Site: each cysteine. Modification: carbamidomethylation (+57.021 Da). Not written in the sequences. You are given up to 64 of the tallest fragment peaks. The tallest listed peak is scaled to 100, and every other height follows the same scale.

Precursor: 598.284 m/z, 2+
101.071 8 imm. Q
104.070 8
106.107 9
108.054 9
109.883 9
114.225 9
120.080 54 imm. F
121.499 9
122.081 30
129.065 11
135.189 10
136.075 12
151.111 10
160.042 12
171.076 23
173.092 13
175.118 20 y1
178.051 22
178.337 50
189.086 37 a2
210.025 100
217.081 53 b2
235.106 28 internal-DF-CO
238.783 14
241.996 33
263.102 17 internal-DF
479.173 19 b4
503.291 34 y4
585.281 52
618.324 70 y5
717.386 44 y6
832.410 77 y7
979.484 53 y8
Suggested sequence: TDFDVDSQIR
Probability: 99%
Modifications: none; Elemental formula: C50H78N14O20; Monoisotopic mass: 1194.5517 Da; Matched intensity: 54%; Taxon: Homo sapiens

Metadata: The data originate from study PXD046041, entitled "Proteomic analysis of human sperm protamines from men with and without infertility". Sample organism: Homo sapiens. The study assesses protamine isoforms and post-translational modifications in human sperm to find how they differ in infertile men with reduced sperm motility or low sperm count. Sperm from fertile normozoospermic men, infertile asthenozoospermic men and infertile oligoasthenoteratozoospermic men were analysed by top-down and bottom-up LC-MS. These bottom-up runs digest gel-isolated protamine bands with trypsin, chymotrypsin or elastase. Sample conditions: material: sperm; extract: acid-extracted protamines, gel bands of protamine 1 and 2. Digestion was done with trypsin. Instrument used: Orbitrap Fusion Lumos.